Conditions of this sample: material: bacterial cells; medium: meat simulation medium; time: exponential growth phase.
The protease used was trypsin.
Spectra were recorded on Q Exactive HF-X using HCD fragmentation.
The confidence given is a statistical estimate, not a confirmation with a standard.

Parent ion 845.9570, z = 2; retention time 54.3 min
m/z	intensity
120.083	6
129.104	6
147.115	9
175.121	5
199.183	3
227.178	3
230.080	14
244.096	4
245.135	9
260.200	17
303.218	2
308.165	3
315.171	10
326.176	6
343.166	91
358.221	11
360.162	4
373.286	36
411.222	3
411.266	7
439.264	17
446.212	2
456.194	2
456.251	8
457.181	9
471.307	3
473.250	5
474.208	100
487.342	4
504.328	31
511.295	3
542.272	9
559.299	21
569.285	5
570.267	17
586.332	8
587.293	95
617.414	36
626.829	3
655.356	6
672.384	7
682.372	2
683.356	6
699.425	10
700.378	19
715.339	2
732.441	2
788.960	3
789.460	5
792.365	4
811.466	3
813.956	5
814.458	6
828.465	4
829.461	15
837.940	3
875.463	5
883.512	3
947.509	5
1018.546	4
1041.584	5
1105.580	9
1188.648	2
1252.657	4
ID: (-17.03)-QTLLFSATM(+15.99)PDAIKR (confidence 90%)
Elemental formula: C75H123N19O23S
Calculated monoisotopic mass: 1689.8760 Da
Mass error: +13.9 ppm
Bonds covered: 9 of 14
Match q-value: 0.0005
Marked peaks: [(175.121, "y_1"), (303.218, "y_2"), (487.342, "y_4"), (699.425, "y_6"), (947.509, "y_8"), (1018.546, "y_9"), (1105.580, "y_10"), (1252.657, "y_11"), (626.829, "y_11^2+"), (326.176, "b_3"), (439.264, "b_4"), (586.332, "b_5"), (883.512, "y_8-CH4SO"), (1041.584, "y_10-CH4SO"), (1188.648, "y_11-CH4SO"), (308.165, "b_3-H2O"), (655.356, "b_6-H2O"), (411.266, "a_4"), (813.956, "p-CH4SO^2+"), (120.083, "Imm-F"), (814.458, "p-CH4SO^2+ 13C")]